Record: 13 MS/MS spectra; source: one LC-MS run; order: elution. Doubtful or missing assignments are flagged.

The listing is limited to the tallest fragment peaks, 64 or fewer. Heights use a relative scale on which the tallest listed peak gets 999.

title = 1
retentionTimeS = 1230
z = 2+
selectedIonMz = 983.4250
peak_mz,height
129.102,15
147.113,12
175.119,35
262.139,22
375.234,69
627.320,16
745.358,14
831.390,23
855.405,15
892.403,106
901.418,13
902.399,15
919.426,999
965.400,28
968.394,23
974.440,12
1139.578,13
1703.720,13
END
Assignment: RSPATNPVSSSGGGMSDDDK via the M+1 peak, 0.60 or KPYKC(+57.02)SEC(+57.02)DKC(+57.02)FTDK, 0.05 or anything else, 0.35
More than one sequence is compatible with the scan.
Annotation, taking the likeliest candidate: 129.102: y1-H2O, 147.113: y1, 262.139: y2, 627.320: b6, 974.440: prec-NH3 2+, 1703.720: b18

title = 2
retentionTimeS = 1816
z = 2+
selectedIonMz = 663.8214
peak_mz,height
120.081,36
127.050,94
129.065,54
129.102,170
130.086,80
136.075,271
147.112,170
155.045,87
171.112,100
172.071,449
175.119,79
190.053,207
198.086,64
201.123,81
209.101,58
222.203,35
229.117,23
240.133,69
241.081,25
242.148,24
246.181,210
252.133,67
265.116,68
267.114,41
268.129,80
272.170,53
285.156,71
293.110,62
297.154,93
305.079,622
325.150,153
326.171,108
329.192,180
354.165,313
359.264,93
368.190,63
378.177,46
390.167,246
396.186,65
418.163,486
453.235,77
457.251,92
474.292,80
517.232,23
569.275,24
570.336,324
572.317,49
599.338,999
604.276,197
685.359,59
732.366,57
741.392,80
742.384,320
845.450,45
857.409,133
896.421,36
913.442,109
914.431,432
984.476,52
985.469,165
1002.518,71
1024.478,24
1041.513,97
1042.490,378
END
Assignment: GGGLGQGVQ(+0.98)GDAGPR, 0.90
Modifications: deamidation on Q9
Monoisotopic mass: 1325.6324 Da
Precursor error: -3.1 ppm
Explained intensity: 17%
Cleavages seen: 7 of 14
Annotation: 172.071: b3, 175.119: y1, 272.170: y2, 285.156: b4, 329.192: y3, 857.409: y9, 985.469: y10, 1024.478: y11-H2O, 1042.490: y11

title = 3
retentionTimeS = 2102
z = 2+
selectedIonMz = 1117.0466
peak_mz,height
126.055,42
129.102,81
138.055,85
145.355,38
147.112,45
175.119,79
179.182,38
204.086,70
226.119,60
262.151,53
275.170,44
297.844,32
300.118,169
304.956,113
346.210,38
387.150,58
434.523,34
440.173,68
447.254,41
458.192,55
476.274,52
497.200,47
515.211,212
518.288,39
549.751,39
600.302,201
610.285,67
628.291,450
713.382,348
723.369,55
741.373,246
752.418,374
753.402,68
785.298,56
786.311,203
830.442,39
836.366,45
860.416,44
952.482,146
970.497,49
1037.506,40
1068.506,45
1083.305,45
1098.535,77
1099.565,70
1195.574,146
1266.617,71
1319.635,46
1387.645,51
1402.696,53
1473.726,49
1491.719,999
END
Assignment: LPSDSAGIPQAGGEAEPHATAAGK via the M+1 peak, 0.90
Modifications: none
Monoisotopic mass: 2231.0818 Da
Explained intensity: 66%
Cleavages seen: 11 of 23
Annotation: 129.102: y1-H2O, 147.112: y1, 226.119: PQ internal, 275.170: y3, 300.118: PSD internal, 346.210: y4, 387.150: PSDS internal, 447.254: y5, 515.211: PSDSAG internal, 518.288: y6, 610.285: b7-H2O, 628.291: b7, 713.382: a8, 723.369: b8-H2O, 741.373: b8, 752.418: y8, 952.482: y10, 1037.506: b11, 1195.574: y13, 1266.617: y14, 1473.726: y16-H2O, 1491.719: y16

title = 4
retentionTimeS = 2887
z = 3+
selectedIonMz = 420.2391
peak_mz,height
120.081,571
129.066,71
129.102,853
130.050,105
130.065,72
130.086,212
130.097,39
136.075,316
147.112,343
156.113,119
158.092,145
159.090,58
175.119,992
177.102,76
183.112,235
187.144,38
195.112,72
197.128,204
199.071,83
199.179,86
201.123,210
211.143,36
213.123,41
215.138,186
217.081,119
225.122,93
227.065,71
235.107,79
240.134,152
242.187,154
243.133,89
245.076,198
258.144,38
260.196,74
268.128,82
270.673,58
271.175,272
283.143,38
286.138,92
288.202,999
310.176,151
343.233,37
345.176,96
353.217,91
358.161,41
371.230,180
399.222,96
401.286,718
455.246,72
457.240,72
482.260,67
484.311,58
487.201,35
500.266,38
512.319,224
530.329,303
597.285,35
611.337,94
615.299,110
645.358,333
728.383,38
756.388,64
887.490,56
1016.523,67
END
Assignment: LKELEDEILR via the M+1 peak, 0.99
Modifications: none
Monoisotopic mass: 1256.6976 Da
Explained intensity: 53%
Cleavages seen: 8 of 9
Annotation: 158.092: y1-NH3, 175.119: y1, 215.138: EL-CO internal, 217.081: ED-CO internal, 225.122: EL-H2O internal, 227.065: ED-H2O internal, 240.134: KE-H2O internal, 242.187: b2, 243.133: EL internal, 245.076: ED internal, 258.144: KE internal, 271.175: y2-NH3, 288.202: y2, 343.233: a3, 353.217: b3-H2O, 358.161: LED internal, 371.230: b3, 401.286: y3, 484.311: b4, 487.201: ELED internal, 512.319: y4-H2O, 530.329: y4, 645.358: y5, 728.383: b6, 756.388: y6-H2O, 887.490: y7, 1016.523: y8

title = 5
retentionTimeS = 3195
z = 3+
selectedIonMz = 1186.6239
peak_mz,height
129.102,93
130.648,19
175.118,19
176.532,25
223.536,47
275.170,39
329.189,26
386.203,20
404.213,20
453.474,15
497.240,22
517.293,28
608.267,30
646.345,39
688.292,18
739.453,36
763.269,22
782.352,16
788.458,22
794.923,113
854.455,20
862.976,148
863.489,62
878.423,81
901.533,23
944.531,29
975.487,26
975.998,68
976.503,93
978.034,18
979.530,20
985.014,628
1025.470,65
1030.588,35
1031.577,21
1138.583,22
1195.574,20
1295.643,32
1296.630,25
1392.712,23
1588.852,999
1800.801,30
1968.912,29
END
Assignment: no confident match

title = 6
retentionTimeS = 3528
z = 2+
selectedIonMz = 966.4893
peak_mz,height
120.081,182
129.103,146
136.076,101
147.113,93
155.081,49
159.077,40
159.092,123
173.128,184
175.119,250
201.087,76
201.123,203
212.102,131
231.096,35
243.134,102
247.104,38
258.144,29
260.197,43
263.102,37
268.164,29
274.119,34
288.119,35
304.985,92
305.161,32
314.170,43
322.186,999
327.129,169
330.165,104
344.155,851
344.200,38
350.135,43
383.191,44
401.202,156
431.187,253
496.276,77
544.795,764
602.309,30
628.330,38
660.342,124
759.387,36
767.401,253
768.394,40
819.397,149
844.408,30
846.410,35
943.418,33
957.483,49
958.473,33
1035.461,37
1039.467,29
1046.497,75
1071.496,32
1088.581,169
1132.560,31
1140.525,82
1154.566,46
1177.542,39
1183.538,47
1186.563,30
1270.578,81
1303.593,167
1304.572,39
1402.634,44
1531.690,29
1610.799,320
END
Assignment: ATLENVTN(+0.98)LRPVGEDFR, 0.99
Modifications: deamidation on N8
Monoisotopic mass: 1930.9749 Da
Precursor error: -5.6 ppm
Explained intensity: 49%
Cleavages seen: 8 of 16
Annotation: 120.081: imm F, 155.081: b2-H2O, 173.128: VT-CO internal, 175.119: y1, 201.123: VT internal, 243.134: LE internal, 263.102: DF internal, 268.164: b3-H2O, 305.161: y2-NH3, 322.186: y2, 330.165: TN(+0.98)L internal, 383.191: PVGE internal, 544.795: y9 2+, 602.309: y10 2+, 628.330: b6, 759.387: y13 2+, 819.397: y7, 844.408: b8, 957.483: b9, 958.473: y8-NH3, 1088.581: y9, 1610.799: b15

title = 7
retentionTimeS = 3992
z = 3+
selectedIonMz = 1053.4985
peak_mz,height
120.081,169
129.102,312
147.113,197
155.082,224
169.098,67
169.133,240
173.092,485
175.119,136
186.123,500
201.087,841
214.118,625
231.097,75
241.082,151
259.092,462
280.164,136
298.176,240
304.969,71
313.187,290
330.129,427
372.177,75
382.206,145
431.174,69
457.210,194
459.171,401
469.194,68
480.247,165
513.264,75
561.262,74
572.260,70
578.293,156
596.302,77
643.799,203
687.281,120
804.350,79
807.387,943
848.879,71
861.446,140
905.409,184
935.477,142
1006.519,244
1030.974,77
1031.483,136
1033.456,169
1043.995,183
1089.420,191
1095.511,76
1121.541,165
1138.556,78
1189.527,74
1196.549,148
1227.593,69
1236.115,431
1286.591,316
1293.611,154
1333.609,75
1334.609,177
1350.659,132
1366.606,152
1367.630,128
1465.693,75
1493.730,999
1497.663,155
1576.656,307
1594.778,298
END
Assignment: AEEELDPVTLHNQALMNMDAKPTEGFEK via the M+1 peak, 0.99
Modifications: none
Monoisotopic mass: 3156.4744 Da
Explained intensity: 47%
Cleavages seen: 14 of 27
Annotation: 120.081: imm F, 129.102: y1-H2O, 147.113: y1, 173.092: a2, 201.087: b2, 280.164: PVT-H2O internal, 298.176: PVT internal, 313.187: QAL internal, 330.129: b3, 372.177: EEL internal, 431.174: a4, 459.171: b4, 480.247: y4, 572.260: b5, 687.281: b6, 807.387: y7, 935.477: y8, 1006.519: y9, 1030.974: y18 2+, 1031.483: y18 2+ 13C, 1121.541: y10, 1227.593: y22-NH3 2+, 1236.115: y22 2+, 1293.611: y23 2+, 1366.606: y12, 1497.663: y13

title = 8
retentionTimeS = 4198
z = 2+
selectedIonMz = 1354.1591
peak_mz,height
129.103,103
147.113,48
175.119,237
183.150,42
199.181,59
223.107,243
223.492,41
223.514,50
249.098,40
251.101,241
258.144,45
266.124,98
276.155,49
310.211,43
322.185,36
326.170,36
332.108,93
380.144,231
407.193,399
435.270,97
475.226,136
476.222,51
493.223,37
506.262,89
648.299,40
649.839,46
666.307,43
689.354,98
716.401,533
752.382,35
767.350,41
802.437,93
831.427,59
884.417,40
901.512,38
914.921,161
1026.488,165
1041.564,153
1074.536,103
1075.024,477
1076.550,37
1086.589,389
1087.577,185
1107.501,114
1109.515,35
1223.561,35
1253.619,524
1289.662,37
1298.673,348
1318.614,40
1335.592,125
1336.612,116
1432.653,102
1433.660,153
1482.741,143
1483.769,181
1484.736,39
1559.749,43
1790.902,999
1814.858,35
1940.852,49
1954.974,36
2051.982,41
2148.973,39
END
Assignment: LLSEDPPPDSTAPSQEPIDPLVMEK via the M+2 peak, 0.85 or anything else, 0.15
Modifications: none
Monoisotopic mass: 2704.3153 Da
Explained intensity: 27%
Cleavages seen: 11 of 24
Annotation: 129.103: y1-H2O, 147.113: y1, 199.181: a2, 258.144: y2-H2O, 276.155: y2, 310.211: PLV internal, 326.170: PID internal, 332.108: SED internal, 407.193: y3, 506.262: y4, 716.401: y6, 752.382: b7, 831.427: y7, 1041.564: y9, 1074.536: y20 2+, 1298.673: y11, 1482.741: y13

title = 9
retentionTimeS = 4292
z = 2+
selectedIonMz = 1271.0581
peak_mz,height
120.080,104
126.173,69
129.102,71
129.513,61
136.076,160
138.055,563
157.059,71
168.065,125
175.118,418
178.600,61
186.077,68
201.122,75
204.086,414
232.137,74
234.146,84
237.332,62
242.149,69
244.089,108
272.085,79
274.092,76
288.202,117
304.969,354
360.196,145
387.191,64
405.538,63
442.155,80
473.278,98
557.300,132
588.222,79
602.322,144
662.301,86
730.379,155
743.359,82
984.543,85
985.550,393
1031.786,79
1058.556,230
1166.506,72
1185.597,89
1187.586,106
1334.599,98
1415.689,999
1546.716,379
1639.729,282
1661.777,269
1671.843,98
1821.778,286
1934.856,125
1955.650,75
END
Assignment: DSSSTQLC(+57.02)DMPMESQIQELNAR via the M+1 peak, 0.99
Modifications: carbamidomethylation on C8
Monoisotopic mass: 2539.0989 Da
Explained intensity: 44%
Cleavages seen: 12 of 21
Annotation: 175.118: y1, 242.149: QL internal, 272.085: b3-H2O, 360.196: y3, 473.278: y4, 588.222: b6-H2O, 602.322: y5, 730.379: y6, 1058.556: y9, 1187.586: y10, 1415.689: y12, 1546.716: y13, 1661.777: y14, 1821.778: y15, 1934.856: y16

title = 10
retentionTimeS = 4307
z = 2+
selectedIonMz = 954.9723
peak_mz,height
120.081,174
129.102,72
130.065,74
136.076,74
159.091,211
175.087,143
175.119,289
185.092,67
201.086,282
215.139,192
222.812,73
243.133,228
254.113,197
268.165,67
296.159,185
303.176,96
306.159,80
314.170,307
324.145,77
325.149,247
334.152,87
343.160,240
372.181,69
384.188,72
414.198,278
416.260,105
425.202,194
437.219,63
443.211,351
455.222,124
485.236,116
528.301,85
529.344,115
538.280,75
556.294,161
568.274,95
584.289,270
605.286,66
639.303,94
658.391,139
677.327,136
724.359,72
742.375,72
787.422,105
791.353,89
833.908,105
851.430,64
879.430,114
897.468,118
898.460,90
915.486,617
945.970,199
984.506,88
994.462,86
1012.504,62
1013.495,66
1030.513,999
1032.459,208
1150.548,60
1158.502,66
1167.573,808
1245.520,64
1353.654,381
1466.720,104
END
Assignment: ELAELWHN(+0.98)QEELLQR, 0.99
Modifications: deamidation on N8
Monoisotopic mass: 1907.9377 Da
Precursor error: -4.0 ppm
Explained intensity: 71%
Cleavages seen: 13 of 14
Annotation: 159.091: imm W, 175.119: y1, 201.086: AE internal, 215.139: a2, 243.133: b2, 296.159: b3-H2O, 303.176: y2, 314.170: b3, 324.145: WH internal, 416.260: y3, 425.202: b4-H2O, 443.211: b4, 528.301: a5, 529.344: y4, 538.280: b5-H2O, 556.294: b5, 584.289: y9 2+, 658.391: y5, 677.327: y10 2+, 724.359: b6-H2O, 742.375: b6, 787.422: y6, 833.908: y13 2+, 879.430: b7, 897.468: y7-H2O, 898.460: y7-NH3, 915.486: y7, 945.970: prec-H2O 2+, 994.462: b8, 1012.504: y8-H2O, 1013.495: y8-NH3, 1030.513: y8, 1150.548: y9-NH3, 1167.573: y9, 1353.654: y10, 1466.720: y11

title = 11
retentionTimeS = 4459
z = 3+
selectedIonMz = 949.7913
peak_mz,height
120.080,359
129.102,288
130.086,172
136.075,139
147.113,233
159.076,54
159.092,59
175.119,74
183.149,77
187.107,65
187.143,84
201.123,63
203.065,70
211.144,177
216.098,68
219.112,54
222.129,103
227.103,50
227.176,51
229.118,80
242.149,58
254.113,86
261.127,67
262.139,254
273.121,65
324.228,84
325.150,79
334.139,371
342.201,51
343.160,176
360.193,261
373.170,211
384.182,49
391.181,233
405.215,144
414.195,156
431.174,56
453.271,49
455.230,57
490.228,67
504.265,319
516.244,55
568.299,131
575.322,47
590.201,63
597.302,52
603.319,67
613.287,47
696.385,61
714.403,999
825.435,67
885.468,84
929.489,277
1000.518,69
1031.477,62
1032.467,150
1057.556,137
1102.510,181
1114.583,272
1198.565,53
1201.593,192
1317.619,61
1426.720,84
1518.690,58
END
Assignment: FADVGLGENQALLDSDSGGASQPLLEDK via the M+1 peak, 0.99
Modifications: none
Monoisotopic mass: 2845.3618 Da
Explained intensity: 76%
Cleavages seen: 17 of 27
Annotation: 120.080: imm F, 129.102: y1-H2O, 130.086: y1-NH3, 147.113: y1, 159.076: AS internal, 183.149: PL-CO internal, 201.123: LD-CO internal, 203.065: DS internal, 211.144: PL internal, 216.098: SQ internal, 219.112: b2, 227.176: LL internal, 229.118: LD internal, 262.139: y2, 273.121: SGGA internal, 324.228: PLL internal, 334.139: b3, 342.201: LLD internal, 343.160: ADVG internal, 373.170: y3-H2O, 391.181: y3, 414.195: LGEN internal, 431.174: LDSD internal, 453.271: PLLE internal, 490.228: b5, 504.265: y4, 568.299: PLLED internal, 603.319: b6, 696.385: y6-H2O, 714.403: y6, 825.435: y7-NH3, 929.489: y8, 1000.518: y9, 1031.477: b10, 1057.556: y10, 1102.510: b11, 1114.583: y11, 1198.565: b12-NH3, 1201.593: y12, 1518.690: y15

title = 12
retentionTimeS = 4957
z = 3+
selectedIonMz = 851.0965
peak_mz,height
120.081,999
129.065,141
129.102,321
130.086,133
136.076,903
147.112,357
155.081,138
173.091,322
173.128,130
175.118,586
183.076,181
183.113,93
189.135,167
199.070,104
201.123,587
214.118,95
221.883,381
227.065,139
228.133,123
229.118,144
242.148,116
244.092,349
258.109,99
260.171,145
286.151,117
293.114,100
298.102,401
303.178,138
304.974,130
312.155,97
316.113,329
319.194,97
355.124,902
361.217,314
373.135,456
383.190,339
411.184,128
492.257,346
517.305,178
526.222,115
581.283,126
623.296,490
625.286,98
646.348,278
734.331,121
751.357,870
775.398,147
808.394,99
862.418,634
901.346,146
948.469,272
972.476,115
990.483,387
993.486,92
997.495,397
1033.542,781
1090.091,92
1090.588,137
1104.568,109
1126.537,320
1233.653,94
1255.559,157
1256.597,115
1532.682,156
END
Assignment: EDQLGLSLLSLEQLQSEETLQR with a sodium ion in place of a proton (+21.982 Da) (unlocalised), 0.40 or anything else, 0.60
Annotation: 175.118: y1, 227.065: b2-H2O, 286.151: y2-NH3, 303.178: y2, 355.124: b3-H2O, 373.135: b3, 517.305: y4, 526.222: b5-NH3, 646.348: y5, 775.398: y6, 862.418: y7, 948.469: y16 2+, 972.476: y8-H2O, 990.483: y8, 1033.542: y18 2+, 1090.091: y19 2+, 1090.588: y19 2+ 13C

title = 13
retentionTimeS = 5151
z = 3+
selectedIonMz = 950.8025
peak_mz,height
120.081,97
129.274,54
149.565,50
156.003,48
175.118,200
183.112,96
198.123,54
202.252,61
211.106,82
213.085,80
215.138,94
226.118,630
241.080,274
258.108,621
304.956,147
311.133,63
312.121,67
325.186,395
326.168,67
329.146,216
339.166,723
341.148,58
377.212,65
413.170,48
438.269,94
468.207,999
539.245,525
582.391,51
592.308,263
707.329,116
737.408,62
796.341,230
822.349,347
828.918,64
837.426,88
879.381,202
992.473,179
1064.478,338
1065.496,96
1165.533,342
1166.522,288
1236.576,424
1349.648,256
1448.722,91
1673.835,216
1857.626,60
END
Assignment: QVQEAQETLM(+15.99)PQVLATLEDDSQTTR via the M+3 peak, 0.75 or Q(+0.98)VQEAQETLM(+15.99)PQVLATLEDDSQTTR via the M+2 peak, 0.10
Either deamidation, or the instrument picked a heavier isotope.
Annotation, taking the likeliest candidate: 175.118: y1, 198.123: PQ-CO internal, 211.106: b2-NH3, 215.138: TL internal, 226.118: PQ internal, 258.108: QE internal, 311.133: QEA-H2O internal, 325.186: PQV internal, 329.146: QEA internal, 339.166: b3-NH3, 377.212: y3, 438.269: PQVL internal, 468.207: b4-NH3, 539.245: b5-NH3, 592.308: y5, 707.329: y6, 796.341: b7-NH3, 822.349: y7, 828.918: y15-NH3 2+, 837.426: y15 2+, 1064.478: y9, 1165.533: y10, 1236.576: y11, 1349.648: y12, 1448.722: y13, 1673.835: y15

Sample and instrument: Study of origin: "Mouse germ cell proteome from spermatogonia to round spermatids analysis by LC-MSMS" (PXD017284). Taxonomy: Mus musculus. Sample details: material: male germ cells; time: round spermatids; fraction: fraction 1. Digestion was done with trypsin. Acquisition details: instrument Q Exactive HF, fragmentation HCD.